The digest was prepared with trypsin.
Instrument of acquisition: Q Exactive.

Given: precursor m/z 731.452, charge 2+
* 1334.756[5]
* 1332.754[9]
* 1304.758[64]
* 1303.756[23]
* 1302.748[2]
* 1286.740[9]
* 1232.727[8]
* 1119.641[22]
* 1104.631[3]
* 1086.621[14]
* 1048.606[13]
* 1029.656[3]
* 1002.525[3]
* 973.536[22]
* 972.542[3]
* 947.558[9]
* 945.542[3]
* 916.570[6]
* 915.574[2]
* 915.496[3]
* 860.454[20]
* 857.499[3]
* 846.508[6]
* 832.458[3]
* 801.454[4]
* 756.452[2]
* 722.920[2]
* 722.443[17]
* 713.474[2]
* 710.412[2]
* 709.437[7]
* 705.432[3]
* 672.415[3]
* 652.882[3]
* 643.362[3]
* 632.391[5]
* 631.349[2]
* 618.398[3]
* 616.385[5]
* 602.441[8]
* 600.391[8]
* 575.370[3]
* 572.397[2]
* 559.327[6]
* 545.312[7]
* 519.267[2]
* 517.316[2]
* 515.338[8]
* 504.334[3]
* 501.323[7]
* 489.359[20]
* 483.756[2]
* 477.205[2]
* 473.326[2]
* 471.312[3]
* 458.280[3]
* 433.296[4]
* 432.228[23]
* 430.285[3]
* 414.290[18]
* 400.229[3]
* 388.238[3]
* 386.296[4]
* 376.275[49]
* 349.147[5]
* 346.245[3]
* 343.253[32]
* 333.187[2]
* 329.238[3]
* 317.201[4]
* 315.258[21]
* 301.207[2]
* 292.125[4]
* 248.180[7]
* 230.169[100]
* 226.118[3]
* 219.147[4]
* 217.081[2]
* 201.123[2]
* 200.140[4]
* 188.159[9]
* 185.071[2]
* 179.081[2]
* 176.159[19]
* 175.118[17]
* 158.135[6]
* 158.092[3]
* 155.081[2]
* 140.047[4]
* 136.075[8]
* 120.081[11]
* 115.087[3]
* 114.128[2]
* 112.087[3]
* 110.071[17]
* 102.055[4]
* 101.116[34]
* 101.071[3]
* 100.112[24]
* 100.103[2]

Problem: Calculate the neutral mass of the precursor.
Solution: Applying (m/z − 1.00728) × 2 yields 1460.889 Da.

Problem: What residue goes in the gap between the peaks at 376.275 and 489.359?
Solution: A difference of 113.084 is observed; it matches leucine or isoleucine (L/I), residue mass 113.084.

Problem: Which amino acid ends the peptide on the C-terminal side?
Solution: Lysine, written K.

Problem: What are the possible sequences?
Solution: [+229.1629]-LATTDELLK[+229.1629], probability 99%

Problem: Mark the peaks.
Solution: 102.055 immonium E | 230.169 intact tag | 315.258 a1 | 343.253 b1 | 376.275 y1 | 386.296 a2 | 414.290 b2 | 489.359 y2 | 515.338 b3 | 602.441 y3 | 616.385 b4 | 713.474 y4-18 | 722.443 precursor-18^2 | 832.458 a6 | 846.508 y5 | 860.454 b6 | 945.542 a7 | 947.558 y6 | 973.536 b7 | 1048.606 y7 | 1086.621 b8 | 1119.641 y8

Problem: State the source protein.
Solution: PDZ domain-containing protein (NEMVEDRAFT_v1g242338, A7S2A1), residues 728 to 736.

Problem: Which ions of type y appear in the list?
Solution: y1, y2, y3, y5, y6, y7 and y8.

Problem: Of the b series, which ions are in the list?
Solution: b1, b2, b3, b4, b6, b7 and b8.

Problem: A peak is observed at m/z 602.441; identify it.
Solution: Ion: y3. m/z: 602.441. Corresponds to the last 3 residues (LLK), charge 1+.